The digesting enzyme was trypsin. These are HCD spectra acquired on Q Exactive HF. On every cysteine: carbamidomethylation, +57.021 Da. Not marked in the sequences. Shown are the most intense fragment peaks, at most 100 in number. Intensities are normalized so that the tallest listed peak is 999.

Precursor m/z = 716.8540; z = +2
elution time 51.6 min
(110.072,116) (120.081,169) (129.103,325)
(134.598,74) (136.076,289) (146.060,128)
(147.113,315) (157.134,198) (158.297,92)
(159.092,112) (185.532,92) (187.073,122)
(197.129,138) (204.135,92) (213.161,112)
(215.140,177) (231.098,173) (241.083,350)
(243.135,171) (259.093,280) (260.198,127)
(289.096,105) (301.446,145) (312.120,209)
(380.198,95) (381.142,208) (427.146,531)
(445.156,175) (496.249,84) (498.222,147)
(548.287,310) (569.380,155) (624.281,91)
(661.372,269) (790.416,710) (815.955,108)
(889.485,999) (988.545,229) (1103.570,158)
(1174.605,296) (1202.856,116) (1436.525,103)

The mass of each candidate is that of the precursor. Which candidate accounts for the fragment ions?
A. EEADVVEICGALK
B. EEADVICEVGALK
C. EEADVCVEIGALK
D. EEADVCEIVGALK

A, namely EEADVVEICGALK.

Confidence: 99%
Assigned peaks: 129.103 y1-H2O, 147.113 y1, 187.073 int(AD), 215.140 int(EI-CO), 231.098 a2, 241.083 b2-H2O, 243.135 int(EI), 259.093 b2, 260.198 y2, 289.096 int(CGA), 312.120 b3-H2O, 427.146 b4-H2O, 445.156 b4, 548.287 y5, 661.372 y6, 790.416 y7, 889.485 y8, 988.545 y9, 1103.570 y10